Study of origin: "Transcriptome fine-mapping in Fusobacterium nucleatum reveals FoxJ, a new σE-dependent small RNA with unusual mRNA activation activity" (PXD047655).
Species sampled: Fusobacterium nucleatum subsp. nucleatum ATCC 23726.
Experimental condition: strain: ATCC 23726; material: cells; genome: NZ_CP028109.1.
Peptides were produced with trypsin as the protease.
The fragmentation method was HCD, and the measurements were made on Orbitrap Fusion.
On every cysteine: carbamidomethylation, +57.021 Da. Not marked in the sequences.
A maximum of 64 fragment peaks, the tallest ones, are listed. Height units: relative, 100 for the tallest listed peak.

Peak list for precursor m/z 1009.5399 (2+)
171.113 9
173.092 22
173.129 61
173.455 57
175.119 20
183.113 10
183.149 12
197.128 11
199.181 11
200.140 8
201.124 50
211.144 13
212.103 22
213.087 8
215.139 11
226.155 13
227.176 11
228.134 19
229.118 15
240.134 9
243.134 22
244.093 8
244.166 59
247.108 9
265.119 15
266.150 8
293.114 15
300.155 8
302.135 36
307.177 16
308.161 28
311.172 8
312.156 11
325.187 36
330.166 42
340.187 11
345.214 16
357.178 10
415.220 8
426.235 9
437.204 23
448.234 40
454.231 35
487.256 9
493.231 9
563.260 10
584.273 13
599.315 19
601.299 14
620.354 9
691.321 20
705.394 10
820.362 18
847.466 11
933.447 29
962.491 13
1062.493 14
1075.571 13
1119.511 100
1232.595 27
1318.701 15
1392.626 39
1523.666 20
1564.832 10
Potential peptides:
1) NPLEFVDKIDFGANITPK (strong)
Calculated monoisotopic mass: 2017.0520 Da
Mass error: +6.5 ppm
Share of listed intensity explained: 28%
Bonds covered: 10 of 17
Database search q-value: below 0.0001
Protein: Outer membrane autotransporter barrel domain protein (HMPREF0397_1639, D5REK4)
Protein positions: 153-170
Taxon: Fusobacterium nucleatum
Neutral mass: 2017.065 Da
Matched peaks: 244.166 y2+ +PK, 345.214 y3+ +T, 847.466 y8+, 962.491 y9+ +D, 1075.571 y10+ +I, 1318.701 y12+ +DK, 1564.832 y14+ +FV, 212.103 b2+ +NP, 325.187 b3+ +L, 454.231 b4+ +E, 601.299 b5+ +F, 226.155 y2-H2O+, 307.177 b3-H2O+, 308.161 b3-NH3+, 437.204 b4-NH3+, 584.273 b5-NH3+, 426.235 a4+, 340.187 internal-PLE, 487.256 internal-PLEF
Probable co-eluting peptide: TVEYMCIGEIEQDLCR [z=2] - 175.119 y1+, 201.124 b2+, 330.166 b3+, 448.234 y3+, 493.231 b4+, 563.260 y4+, 691.321 y5+, 820.362 y6+, 933.447 y7+, 1062.493 y8+, 1119.511 y9+, 1232.595 y10+, 1392.626 y11+, 1523.666 y12+